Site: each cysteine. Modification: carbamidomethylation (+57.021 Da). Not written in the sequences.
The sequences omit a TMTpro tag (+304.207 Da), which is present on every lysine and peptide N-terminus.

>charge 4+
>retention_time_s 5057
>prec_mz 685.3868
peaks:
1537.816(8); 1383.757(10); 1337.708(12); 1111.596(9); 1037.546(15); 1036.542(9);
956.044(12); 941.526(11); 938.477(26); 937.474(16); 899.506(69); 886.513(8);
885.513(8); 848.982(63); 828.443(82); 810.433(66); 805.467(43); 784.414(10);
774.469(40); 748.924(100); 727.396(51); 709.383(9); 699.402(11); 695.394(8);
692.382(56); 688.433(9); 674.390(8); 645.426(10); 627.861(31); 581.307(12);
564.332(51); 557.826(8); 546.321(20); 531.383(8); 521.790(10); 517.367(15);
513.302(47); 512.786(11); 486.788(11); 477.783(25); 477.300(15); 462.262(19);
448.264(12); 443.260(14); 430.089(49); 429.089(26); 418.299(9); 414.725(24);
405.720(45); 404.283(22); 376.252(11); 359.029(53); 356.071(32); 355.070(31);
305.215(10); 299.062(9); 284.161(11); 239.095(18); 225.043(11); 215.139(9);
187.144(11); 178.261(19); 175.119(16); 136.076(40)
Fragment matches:
175.119  y1
627.861  y7²⁺
1383.757  y8
692.382  y8²⁺
748.924  y9²⁺
805.467  y10²⁺
848.982  y11²⁺
899.506  y12²⁺
956.044  y13²⁺
376.252  b1
477.300  b2
564.332  b3
727.396  b4
828.443  b5
941.526  b6
546.321  b3-H2O
709.383  b4-H2O
810.433  b5-H2O
1111.596  b8-H2O
699.402  a4
187.144  internal-TI-CO
215.139  internal-TI
136.076  Imm-Y
305.215  whole tag
Putative peptide: ATSYTITSLIENQEYKIR, probability 0.99
Monoisotopic mass: 2737.5147 Da
Precursor mass error: +1.2 ppm
Share of listed intensity explained: 52%
Backbone bonds with an ion: 12 of 17
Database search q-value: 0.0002
Protein's organism: Mus musculus
Measured neutral mass: 2737.518 Da
Probable co-eluting peptide: VIGNQSLVNELTFSAR/3 at m/z 684.72, with b2 517.367, y5 581.307, b4 688.433, y8 937.474, y9 1036.542

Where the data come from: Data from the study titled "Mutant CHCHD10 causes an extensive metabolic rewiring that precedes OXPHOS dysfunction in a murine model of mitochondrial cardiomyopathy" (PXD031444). Source organism: Mus musculus. Sample conditions: material: heart. The protein sample was treated with trypsin for digestion. MS instrument: Orbitrap Fusion Lumos | fragmentation: HCD.